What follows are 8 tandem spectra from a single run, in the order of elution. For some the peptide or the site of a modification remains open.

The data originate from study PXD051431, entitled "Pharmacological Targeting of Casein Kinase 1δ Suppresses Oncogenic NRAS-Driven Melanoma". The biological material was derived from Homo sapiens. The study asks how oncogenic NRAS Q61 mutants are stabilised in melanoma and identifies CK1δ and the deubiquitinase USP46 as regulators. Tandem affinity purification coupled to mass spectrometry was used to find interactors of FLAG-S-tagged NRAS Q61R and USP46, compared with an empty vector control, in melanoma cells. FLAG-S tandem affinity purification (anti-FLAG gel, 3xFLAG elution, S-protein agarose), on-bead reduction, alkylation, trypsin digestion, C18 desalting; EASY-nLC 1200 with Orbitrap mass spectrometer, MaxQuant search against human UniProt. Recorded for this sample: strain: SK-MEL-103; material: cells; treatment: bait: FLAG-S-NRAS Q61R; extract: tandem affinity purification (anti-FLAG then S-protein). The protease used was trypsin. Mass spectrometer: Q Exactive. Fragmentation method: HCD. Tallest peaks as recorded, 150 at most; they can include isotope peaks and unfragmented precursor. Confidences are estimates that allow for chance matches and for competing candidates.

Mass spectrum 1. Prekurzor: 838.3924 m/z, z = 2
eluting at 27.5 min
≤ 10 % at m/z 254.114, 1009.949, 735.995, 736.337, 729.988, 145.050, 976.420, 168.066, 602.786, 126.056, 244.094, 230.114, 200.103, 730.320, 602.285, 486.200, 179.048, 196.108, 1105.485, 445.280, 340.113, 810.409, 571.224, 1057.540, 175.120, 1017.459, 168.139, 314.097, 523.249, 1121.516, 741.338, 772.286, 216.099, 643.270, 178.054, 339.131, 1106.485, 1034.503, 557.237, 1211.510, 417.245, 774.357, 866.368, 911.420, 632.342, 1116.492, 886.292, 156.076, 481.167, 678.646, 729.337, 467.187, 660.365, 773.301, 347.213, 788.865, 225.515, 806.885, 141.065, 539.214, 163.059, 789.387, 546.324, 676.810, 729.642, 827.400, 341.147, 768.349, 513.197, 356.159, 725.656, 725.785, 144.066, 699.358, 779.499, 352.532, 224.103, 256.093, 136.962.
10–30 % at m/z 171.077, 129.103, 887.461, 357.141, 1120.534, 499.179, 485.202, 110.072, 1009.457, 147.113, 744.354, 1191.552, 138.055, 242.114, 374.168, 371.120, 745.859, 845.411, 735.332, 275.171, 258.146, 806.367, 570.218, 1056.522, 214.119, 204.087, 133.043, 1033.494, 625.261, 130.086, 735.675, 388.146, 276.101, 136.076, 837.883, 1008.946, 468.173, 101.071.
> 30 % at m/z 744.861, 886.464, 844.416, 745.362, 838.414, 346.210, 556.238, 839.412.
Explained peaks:
y8+: 886.464
y3+: 346.210
b5+: 556.238
y1-H2O+: 129.103
y8+ iso1: 887.461
b3+: 357.141
y10+: 1120.534
b4+: 485.202
y1+: 147.113
y11+: 1191.552
b2+: 242.114
y2+: 275.171
y2-NH3+: 258.146
a2+: 214.119
y9+: 1033.494
b6-H2O+: 625.261
y1-NH3+: 130.086
b4-NH3+: 468.173
immonium Q: 101.071
y4+: 445.280
b3-NH3+: 340.113
b7-H2O+: 772.286
b6+: 643.270
b3-H2O+: 339.131
y9+ iso1: 1034.503
b5+ iso1: 557.237
b4-H2O+: 467.187
y6+: 660.365
y3+ iso1: 347.213
b1+: 141.065
b5-NH3+: 539.214
y5+: 546.324
internal PEN: 341.147
y14++: 768.349
b2-H2O+: 224.103
First choice: [Delta:H(2)C(2)]-NTDQASM[Oxidation]PENTVAQK
Match probability: 0.80

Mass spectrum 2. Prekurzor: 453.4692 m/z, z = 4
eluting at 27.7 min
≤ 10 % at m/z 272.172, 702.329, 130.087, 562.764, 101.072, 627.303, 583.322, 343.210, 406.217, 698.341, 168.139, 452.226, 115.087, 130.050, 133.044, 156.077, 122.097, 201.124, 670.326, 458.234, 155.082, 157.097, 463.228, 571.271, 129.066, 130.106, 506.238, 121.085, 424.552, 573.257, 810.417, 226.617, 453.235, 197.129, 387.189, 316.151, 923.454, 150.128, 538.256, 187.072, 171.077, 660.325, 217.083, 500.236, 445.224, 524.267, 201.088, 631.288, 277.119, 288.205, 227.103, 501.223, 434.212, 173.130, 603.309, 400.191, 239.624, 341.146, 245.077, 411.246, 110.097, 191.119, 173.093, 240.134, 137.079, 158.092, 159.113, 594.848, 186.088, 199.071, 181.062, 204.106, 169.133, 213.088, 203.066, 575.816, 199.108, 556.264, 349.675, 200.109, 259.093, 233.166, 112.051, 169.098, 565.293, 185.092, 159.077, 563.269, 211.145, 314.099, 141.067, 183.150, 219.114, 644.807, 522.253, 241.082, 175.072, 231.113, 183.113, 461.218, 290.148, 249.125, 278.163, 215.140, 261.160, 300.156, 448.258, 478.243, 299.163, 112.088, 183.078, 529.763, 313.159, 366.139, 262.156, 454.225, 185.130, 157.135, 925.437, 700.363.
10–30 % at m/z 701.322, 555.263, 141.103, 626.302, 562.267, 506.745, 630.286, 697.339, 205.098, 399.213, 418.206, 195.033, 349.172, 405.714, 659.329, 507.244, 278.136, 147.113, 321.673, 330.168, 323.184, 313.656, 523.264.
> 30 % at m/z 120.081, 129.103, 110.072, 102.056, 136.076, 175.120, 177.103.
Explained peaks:
immonium F: 120.081
immonium H: 110.072
immonium E: 102.056
y1+: 175.120
y4+: 555.263
y5+: 626.302
y10-H2O++: 562.267
y9++: 506.745
y6+: 697.339
y3+: 418.206
y6++: 349.172
y7++: 405.714
y9++ iso1: 507.244
y4++: 278.136
b2+: 323.184
y5++: 313.656
b4+: 523.264
y10-H2O++ iso1: 562.764
immonium Q: 101.072
y5+ iso1: 627.303
y7++ iso1: 406.217
y6+ iso1: 698.341
b5+: 670.326
y8++: 463.228
y10++: 571.271
b4-NH3+: 506.238
immonium F iso1: 121.085
y7+: 810.417
b3++: 226.617
internal SDLA: 387.189
internal SDL: 316.151
b4+ iso1: 524.267
b8++: 501.223
b3-H2O+: 434.212
b6++: 400.191
y1-NH3+: 158.092
y4+ iso1: 556.264
y6++ iso1: 349.675
y10-H2O++ iso2: 563.269
y11++: 644.807
y2+: 290.148
internal DLA: 300.156
immonium R-NH3: 112.088
First choice: KH[Carbamidomethyl]EAFESDLAAHQDR
Match probability: 0.65
Other contenders: [Carbamidomethyl]-KHEAFESDLAAHQDR (prob. 0.05)

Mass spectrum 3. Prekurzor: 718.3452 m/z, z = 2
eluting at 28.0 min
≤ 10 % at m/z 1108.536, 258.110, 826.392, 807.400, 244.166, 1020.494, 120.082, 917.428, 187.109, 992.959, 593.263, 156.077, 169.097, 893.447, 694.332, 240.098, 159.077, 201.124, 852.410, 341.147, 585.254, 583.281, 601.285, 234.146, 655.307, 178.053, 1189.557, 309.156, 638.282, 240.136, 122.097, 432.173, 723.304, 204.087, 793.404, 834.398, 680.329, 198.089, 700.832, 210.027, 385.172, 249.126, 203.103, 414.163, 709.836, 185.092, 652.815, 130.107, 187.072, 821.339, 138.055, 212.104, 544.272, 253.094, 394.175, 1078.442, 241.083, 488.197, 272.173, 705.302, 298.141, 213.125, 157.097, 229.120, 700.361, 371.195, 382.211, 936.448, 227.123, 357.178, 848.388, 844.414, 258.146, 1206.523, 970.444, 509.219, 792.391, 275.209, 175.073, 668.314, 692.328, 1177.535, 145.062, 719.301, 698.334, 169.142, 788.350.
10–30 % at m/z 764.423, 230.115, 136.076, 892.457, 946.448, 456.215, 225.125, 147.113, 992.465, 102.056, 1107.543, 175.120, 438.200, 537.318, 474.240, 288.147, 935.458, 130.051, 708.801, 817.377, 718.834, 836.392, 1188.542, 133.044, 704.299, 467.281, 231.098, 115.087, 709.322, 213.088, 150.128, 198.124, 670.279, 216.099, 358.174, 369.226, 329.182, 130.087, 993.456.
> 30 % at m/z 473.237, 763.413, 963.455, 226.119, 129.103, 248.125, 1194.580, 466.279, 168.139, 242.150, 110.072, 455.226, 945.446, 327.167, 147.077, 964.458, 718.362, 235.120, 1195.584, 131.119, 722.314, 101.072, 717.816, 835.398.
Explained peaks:
y4+: 473.237
b9+: 963.455
y2+: 248.125
immonium H: 110.072
y4-H2O+: 455.226
b9-H2O+: 945.446
internal PQT: 327.167
y1+: 147.077
b9+ iso1: 964.458
b2+: 235.120
b7+: 722.314
immonium Q: 101.072
b8+: 835.398
y2-H2O+: 230.115
b9-H2O+ iso1: 946.448
y4-NH3+: 456.215
immonium E: 102.056
y4+ iso1: 474.240
b3-H2O+: 288.147
a9+: 935.458
y1-NH3+: 130.051
b7-H2O+: 704.299
y2-NH3+: 231.098
y3-H2O+: 358.174
y7-NH3+: 826.392
a8+: 807.400
internal PASEAE: 585.254
y5-H2O+: 583.281
internal PQT-H2O: 309.156
internal PASE: 385.172
y2+ iso1: 249.126
precursor-NH3++: 709.836
b7-H2O+ iso1: 705.302
internal EIQ: 371.195
First choice: HPASEAEIQPQTQ
Match probability: 0.99

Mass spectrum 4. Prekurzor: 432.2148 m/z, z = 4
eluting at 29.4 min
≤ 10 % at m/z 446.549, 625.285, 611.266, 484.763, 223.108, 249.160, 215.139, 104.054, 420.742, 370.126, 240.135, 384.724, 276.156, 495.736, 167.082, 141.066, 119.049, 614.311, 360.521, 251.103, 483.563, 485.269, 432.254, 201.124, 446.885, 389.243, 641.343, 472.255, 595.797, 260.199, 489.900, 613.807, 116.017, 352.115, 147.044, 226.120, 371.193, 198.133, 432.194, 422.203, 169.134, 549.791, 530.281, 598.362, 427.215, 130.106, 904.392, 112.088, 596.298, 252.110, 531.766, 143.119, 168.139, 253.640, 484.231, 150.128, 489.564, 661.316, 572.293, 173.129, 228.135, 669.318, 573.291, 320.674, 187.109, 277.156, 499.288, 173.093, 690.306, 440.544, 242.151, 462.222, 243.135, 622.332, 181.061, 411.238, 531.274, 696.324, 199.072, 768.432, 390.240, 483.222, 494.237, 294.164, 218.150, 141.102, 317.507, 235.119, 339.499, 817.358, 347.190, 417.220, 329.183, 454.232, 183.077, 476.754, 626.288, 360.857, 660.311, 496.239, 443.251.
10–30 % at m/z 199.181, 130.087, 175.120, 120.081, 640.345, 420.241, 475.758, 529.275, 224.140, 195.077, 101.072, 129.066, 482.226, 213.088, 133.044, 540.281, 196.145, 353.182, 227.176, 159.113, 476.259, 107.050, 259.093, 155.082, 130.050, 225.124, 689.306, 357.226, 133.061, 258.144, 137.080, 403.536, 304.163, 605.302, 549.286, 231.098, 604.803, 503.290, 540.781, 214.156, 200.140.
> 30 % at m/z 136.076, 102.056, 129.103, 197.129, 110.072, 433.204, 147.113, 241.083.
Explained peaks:
immonium E: 102.056
y1-H2O+: 129.103
immonium H: 110.072
y1+: 147.113
y1-NH3+: 130.087
y5+: 640.345
y7++: 420.241
y8-H2O++: 475.758
b2-H2O+: 224.140
a1+: 101.072
b4-H2O+: 482.226
y9-H2O++: 540.281
b3-H2O+: 353.182
y8-H2O++ iso1: 476.259
b2-NH3+: 225.124
y2-H2O+: 258.144
y10-NH3++: 605.302
y9++: 549.286
y10-H2O++: 604.803
y4+: 503.290
y9-H2O++ iso1: 540.781
a2+: 214.156
b5-H2O+: 611.266
y8++: 484.763
y7++ iso1: 420.742
y6++: 384.724
y2+: 276.156
y10++ iso1: 614.311
y8++ iso1: 485.269
y3+: 389.243
y5+ iso1: 641.343
y10++: 613.807
b3+: 371.193
y9++ iso1: 549.791
y1-H2O+ iso1: 130.106
b12+++: 484.231
y11-H2O++: 669.318
y5++: 320.674
b2+: 242.151
y5-H2O+: 622.332
y7-H2O++: 411.238
y6+: 768.432
internal HNLE: 494.237
internal EAK: 329.183
First choice: QLEEEEEAKHNLEK
Match probability: 0.99

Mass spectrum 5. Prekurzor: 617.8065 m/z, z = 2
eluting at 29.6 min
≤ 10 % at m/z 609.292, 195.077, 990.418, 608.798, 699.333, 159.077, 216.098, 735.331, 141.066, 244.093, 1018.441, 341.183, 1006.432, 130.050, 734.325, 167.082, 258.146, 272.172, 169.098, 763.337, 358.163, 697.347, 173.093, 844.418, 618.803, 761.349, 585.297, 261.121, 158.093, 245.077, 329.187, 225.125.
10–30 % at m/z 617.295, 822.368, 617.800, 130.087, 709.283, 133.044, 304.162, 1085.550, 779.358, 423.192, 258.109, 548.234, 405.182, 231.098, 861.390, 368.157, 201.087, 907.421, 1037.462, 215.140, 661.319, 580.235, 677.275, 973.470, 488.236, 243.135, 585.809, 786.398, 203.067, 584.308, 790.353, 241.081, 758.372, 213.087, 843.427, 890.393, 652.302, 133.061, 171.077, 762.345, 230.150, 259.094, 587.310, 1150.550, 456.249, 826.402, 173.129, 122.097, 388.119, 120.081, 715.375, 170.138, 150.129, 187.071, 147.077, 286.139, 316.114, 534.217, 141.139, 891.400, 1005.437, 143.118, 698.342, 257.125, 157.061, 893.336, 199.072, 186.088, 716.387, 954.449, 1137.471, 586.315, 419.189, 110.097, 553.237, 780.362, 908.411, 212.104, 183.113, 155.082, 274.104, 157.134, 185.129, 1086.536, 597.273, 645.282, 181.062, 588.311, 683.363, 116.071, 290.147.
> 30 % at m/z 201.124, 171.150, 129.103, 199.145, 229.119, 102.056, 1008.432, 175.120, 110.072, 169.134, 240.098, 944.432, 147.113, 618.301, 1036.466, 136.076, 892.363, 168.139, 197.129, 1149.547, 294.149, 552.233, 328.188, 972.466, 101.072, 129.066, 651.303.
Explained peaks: nothing assigned
First choice: no reliable match

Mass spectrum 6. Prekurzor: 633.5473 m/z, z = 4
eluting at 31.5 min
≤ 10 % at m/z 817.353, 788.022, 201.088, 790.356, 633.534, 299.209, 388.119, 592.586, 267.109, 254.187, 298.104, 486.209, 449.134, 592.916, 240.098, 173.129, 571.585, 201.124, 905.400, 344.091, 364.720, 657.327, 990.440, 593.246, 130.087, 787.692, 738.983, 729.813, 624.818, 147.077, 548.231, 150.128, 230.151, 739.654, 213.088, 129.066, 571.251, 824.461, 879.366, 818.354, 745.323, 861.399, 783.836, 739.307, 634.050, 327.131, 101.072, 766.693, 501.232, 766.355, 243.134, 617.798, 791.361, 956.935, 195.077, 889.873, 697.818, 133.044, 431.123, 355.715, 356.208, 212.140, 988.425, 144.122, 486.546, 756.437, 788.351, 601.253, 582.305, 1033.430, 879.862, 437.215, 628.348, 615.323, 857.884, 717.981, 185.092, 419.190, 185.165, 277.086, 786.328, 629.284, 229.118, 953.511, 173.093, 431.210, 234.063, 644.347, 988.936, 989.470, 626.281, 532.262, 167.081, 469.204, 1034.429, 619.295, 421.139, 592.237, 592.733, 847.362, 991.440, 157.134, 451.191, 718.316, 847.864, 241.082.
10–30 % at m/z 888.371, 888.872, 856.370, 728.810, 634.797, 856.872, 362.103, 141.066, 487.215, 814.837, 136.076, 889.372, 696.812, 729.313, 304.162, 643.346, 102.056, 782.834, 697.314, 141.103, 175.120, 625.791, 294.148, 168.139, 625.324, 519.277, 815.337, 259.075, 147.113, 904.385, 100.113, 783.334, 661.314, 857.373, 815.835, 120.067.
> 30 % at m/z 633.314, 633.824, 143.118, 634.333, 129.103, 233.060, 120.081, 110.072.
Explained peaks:
a1+: 143.118
y1-H2O+: 129.103
immonium F: 120.081
immonium H: 110.072
y14++: 888.371
y14++ iso1: 888.872
y14-CH4SO++: 856.370
y11++: 728.810
y14-CH4SO++ iso1: 856.872
y13++: 814.837
y14++ iso2: 889.372
y11-CH4SO++: 696.812
y11++ iso1: 729.313
b5+: 643.346
immonium E: 102.056
y13-CH4SO++: 782.834
y11-CH4SO++ iso1: 697.314
b2-H2O++: 141.103
y2+: 294.148
b5-H2O+: 625.324
y13++ iso1: 815.337
y1+: 147.113
y13-CH4SO++ iso1: 783.334
y14-CH4SO++ iso2: 857.373
y13++ iso2: 815.835
y19+++ iso1: 788.022
y6+: 790.356
b2+: 299.209
y14+++: 592.586
y11+++: 486.209
y14+++ iso1: 592.916
y14+++ iso2: 593.246
y1-NH3+: 130.087
y19+++: 787.692
y11++ iso2: 729.813
y2-CH4SO+: 230.151
y14-H2O++: 879.366
y13-CH4SO++ iso2: 783.836
immonium Q: 101.072
y6+ iso1: 791.361
y14++ iso3: 889.873
y11-CH4SO++ iso2: 697.818
y16++: 988.425
a1+ iso1: 144.122
y11+++ iso1: 486.546
b6+: 756.437
y19+++ iso2: 788.351
y14-H2O++ iso1: 879.862
y12++: 786.328
precursor-NH3++++: 629.284
y3+: 431.210
b5+ iso1: 644.347
y4+: 532.262
y7-H2O++: 451.191
First choice: [Carbamidomethyl]-LKEQSIFGDHRDEEEETHM[Oxidation]K
Match probability: 0.45
Other contenders: LK[Carbamidomethyl]EQSIFGDHRDEEEETHM[Oxidation]K (prob. 0.35)

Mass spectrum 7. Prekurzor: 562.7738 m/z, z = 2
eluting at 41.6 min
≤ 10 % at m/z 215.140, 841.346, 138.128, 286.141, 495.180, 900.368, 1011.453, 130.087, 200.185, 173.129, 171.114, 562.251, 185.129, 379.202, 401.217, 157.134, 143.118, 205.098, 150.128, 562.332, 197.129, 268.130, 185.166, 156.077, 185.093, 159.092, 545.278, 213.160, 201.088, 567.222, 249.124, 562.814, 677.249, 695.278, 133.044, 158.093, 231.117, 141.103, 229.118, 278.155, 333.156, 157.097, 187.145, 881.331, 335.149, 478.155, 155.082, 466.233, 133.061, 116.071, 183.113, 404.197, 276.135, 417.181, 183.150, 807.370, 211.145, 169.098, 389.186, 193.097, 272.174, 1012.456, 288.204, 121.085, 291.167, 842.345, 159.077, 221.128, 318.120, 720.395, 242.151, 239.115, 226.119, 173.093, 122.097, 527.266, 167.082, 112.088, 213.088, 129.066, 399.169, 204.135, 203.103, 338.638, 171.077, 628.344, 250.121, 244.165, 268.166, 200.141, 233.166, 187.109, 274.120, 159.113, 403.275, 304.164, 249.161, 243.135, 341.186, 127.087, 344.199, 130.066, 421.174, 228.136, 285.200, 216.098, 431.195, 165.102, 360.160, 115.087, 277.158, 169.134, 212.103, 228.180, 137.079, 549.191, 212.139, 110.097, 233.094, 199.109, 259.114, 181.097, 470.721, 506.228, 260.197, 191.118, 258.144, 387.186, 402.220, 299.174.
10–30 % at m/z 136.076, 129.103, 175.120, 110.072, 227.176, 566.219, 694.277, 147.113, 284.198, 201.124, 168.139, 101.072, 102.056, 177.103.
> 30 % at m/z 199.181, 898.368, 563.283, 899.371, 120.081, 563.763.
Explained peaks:
a2+: 199.181
y7+: 898.368
y7+ iso1: 899.371
immonium F: 120.081
y1+: 175.120
b2+: 227.176
y4+: 566.219
y5+: 694.277
b3+: 284.198
immonium Q: 101.072
internal GF-CO: 177.103
y6+: 841.346
y3+: 495.180
y7+ iso2: 900.368
y8+: 1011.453
a2+ iso1: 200.185
internal IG: 171.114
internal IG-CO: 143.118
internal GF: 205.098
y4+ iso1: 567.222
y5-NH3+: 677.249
y5+ iso1: 695.278
immonium C(cam): 133.044
y1-NH3+: 158.093
internal GFQ: 333.156
y2+: 335.149
y3-NH3+: 478.155
internal GFQA: 404.197
internal FQ: 276.135
y8+ iso1: 1012.456
immonium F iso1: 121.085
y6+ iso1: 842.345
y2-NH3+: 318.120
immonium R-NH3: 112.088
y6++: 421.174
b3+ iso1: 285.200
b2+ iso1: 228.180
y4-NH3+: 549.191
y8++: 506.228
First choice: IIGFQAC[Carbamidomethyl]C[Carbamidomethyl]R
Match probability: 0.99

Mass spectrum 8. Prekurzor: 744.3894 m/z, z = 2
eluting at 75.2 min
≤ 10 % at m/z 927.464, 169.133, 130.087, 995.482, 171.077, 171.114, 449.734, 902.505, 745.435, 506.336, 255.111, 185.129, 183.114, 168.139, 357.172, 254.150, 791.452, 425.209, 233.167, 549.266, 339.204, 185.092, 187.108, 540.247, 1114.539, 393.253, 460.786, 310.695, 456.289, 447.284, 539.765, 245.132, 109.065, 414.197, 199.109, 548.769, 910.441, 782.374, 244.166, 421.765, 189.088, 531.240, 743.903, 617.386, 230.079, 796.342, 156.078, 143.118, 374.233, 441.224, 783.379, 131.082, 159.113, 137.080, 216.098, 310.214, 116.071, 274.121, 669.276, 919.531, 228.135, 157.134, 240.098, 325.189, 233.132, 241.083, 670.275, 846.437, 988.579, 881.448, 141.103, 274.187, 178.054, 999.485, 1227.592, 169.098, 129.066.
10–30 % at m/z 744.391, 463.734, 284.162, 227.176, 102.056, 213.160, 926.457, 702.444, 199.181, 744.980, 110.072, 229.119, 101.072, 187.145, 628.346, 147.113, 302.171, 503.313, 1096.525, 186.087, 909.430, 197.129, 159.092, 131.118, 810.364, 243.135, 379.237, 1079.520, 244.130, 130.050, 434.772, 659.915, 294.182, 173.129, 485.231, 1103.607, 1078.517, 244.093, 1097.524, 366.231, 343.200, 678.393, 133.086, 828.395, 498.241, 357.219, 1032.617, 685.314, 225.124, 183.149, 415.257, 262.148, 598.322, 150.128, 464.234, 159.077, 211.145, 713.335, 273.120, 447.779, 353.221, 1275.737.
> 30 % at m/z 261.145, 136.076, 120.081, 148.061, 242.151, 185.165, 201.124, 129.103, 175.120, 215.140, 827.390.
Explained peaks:
y2+: 261.145
y1+: 148.061
b2+: 242.151
b7+: 827.390
internal STL-H2O: 284.162
immonium E: 102.056
b8+: 926.457
immonium Q: 101.072
internal STL: 302.171
b10-H2O+: 1096.525
b8-NH3+: 909.430
b7-NH3+: 810.364
y2-H2O+: 243.135
y1-H2O+: 130.050
b4+: 485.231
b10-H2O+ iso1: 1097.524
b7+ iso1: 828.395
b2-NH3+: 225.124
internal STLL: 415.257
y2+ iso1: 262.148
b5+: 598.322
b8+ iso1: 927.464
b9-H2O+: 995.482
b10+: 1114.539
b8-NH3+ iso1: 910.441
y3+: 374.233
First choice: LQNELDNVSTLLE
Match probability: 0.99